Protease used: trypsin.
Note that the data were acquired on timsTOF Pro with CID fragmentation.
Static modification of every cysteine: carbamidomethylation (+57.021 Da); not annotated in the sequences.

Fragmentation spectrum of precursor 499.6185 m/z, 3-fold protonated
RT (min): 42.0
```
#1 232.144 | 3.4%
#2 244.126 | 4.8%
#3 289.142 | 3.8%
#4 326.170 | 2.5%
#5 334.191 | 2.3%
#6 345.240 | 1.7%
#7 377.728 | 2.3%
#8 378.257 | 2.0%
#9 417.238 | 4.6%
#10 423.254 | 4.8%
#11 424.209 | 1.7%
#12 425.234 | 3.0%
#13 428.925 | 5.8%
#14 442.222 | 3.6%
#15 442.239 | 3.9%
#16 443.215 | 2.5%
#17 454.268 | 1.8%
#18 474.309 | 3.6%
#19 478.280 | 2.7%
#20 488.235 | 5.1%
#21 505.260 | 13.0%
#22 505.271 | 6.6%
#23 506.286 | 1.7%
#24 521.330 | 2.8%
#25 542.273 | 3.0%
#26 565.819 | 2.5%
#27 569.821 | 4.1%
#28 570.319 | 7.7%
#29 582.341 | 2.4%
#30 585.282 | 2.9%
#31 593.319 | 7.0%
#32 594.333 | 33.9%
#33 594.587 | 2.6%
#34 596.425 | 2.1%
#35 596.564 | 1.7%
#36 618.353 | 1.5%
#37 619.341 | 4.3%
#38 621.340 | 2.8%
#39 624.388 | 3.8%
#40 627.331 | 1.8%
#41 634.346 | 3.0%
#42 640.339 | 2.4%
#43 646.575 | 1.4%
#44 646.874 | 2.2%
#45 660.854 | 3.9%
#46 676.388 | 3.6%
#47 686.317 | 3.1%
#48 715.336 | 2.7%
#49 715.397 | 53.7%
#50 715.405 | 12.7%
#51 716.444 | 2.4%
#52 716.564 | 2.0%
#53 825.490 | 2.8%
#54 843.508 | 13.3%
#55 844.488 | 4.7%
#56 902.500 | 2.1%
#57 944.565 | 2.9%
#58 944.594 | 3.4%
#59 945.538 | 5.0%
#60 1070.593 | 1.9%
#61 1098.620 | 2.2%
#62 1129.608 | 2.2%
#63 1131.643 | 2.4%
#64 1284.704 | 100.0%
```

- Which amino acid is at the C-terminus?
  Arginine, symbol R.

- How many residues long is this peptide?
  It contains 13 residues.

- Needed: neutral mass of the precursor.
  Taking the proton mass 1.00728 off the m/z and then multiplying by 3 gives 1495.834 Da.

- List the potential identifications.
  LVPGWTKPICIGR
ID confidence: almost certain, 99%

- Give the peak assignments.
  y2 at 232.144, y4-NH3 at 488.235, y4 at 505.260, y9++ at 565.819, y10++ at 594.333, y5 at 618.353, y11-NH3++ at 634.346, y6 at 715.397, y7 at 843.508, y8 at 944.565, y11 at 1284.704

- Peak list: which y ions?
  y2, y4, y5, y6, y7, y8, y9, y10 and y11.

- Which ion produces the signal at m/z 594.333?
  You are looking at y10++ at m/z 594.333, which corresponds to the last 10 residues (GWTKPICIGR), charge 2+.

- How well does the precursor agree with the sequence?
  The computed m/z is 499.6184; the error is therefore +0.2 ppm.

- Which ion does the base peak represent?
  What appears at m/z 1284.704 is y11, namely the last 11 residues (PGWTKPICIGR), charge 1+.